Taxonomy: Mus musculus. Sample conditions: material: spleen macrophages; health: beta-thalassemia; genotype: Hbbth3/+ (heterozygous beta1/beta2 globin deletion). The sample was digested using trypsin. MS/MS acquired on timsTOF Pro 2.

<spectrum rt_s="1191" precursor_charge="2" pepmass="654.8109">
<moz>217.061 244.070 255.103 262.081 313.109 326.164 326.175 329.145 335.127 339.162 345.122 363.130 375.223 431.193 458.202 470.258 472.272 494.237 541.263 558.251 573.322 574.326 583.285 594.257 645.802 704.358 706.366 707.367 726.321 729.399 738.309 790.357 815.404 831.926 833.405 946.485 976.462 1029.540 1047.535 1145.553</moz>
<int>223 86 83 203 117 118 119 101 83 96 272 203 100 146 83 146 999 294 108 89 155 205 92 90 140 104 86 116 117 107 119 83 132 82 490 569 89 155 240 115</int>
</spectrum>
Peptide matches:
  M(+15.99)NTLEMTPEVK [very strong]
Formula: C54H93N13O20S2
Calculated mass: 1307.6101 Da
Precursor mass error: -2.2 ppm
Share of listed intensity explained: 57%
Bonds covered: 7 of 10
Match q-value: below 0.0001
From protein: Heme oxygenase 1 (Hmox1, P14901)
Location: 186-196
Neutral mass: 1307.607 Da
Residues whose order the peaks leave open: M1-N2, E9-K11
Peak assignments: 375.223 (y3), 472.272 (y4), 573.322 (y5), 704.358 (y6), 833.405 (y7), 946.485 (y8), 1047.535 (y9), 262.081 (b2), 363.130 (b3), 815.404 (y7-18), 1029.540 (y9-18), 244.070 (b2-18), 345.122 (b3-18), 458.202 (b4-18), 645.802 (precursor-18^2)